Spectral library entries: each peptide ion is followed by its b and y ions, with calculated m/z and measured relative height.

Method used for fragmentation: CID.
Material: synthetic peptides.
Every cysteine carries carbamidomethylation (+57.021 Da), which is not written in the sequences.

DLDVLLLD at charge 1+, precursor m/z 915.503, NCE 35
443.214 3 b4
473.297 2 y4
556.298 11 b5
669.382 48 b6
782.466 100 b7

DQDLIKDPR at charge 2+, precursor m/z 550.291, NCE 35
175.119 8 y1
244.093 2 b2
258.150 1 y4^2
272.172 96 y2
314.692 1 y5^2
357.195 2 b6^2
359.120 8 b3
371.235 2 y6^2
387.199 4 y3
428.748 5 y7^2
472.204 6 b4
492.777 16 y8^2
515.294 12 y4
585.288 15 b5
628.378 8 y5
713.383 7 b6
741.462 5 y6
828.410 100 b7
856.489 3 y7

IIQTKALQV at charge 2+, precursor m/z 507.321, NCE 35
227.175 73 b2
246.145 6 y2
355.234 12 b3
359.229 1 y3
384.753 2 b7^2
394.237 69 y7^2
430.266 4 y4
448.782 29 b8^2
450.779 16 y8^2
456.282 4 b4
558.361 6 y5
584.377 3 b5
655.414 7 b6
659.409 16 y6
768.498 16 b7
787.467 100 y7
896.556 6 b8
900.551 4 y8

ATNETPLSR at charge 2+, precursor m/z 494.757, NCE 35
173.092 8 b2
175.119 3 y1
262.151 8 y2
287.135 4 b3
375.235 3 y3
408.714 67 y7^2
416.178 29 b4
459.238 14 y8^2
472.288 100 y4
517.225 33 b5
573.336 77 y5
702.378 23 y6
727.362 4 b7
814.394 1 b8
816.421 41 y7

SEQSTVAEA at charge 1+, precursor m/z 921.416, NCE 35
345.140 7 b3
432.173 2 b4
490.251 3 y5
533.220 8 b5
577.283 4 y6
632.289 63 b6
703.326 40 b7
705.341 7 y7
832.368 100 b8

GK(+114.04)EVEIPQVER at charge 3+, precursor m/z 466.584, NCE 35
304.162 1 y2
314.674 100 y5^2
329.164 1 b5^2
371.216 18 y6^2
385.706 14 b6^2
403.230 4 y3
429.209 3 b3
434.232 4 b7^2
435.738 2 y7^2
485.272 1 y8^2
498.261 2 b8^2
528.278 2 b4
531.289 4 y4
628.341 33 y5
657.320 14 b5
670.862 1 y10^2
741.425 1 y6
770.404 28 b6

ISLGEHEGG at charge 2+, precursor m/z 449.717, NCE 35
201.123 32 b2
262.103 2 y3
314.207 3 b3
349.659 26 y7^2
371.229 6 b4
383.690 4 b7^2
393.175 3 y8^2
399.162 7 y4
412.201 3 b8^2
500.271 2 b5
528.205 5 y5
585.226 50 y6
637.330 2 b6
698.310 100 y7
766.373 2 b7
785.342 36 y8

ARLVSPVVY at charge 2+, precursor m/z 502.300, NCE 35
182.081 19 y1
281.150 14 y2
362.229 5 b7^2
411.763 100 b8^2
440.298 5 b4
477.271 6 y4
527.330 6 b5
564.303 5 y5
624.383 6 b6
723.451 38 b7
776.455 1 y7
822.520 60 b8

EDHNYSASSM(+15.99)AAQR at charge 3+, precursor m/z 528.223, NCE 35
175.119 15 y1
296.647 20 y5^2
303.178 30 y2
340.163 35 y6^2
374.215 85 y3
383.679 50 y7^2
409.159 20 b7^2
419.198 5 y8^2
445.252 100 y4
452.675 15 b8^2
462.714 10 y9^2
496.179 20 b4
569.709 35 b10^2
592.287 55 y5
605.227 60 b11^2
640.746 50 b12^2
659.242 5 b5
679.319 30 y6
704.775 45 b13^2
746.274 10 b6
766.351 30 y7
817.311 45 b7
837.388 5 y8
904.343 15 b8
991.375 5 b9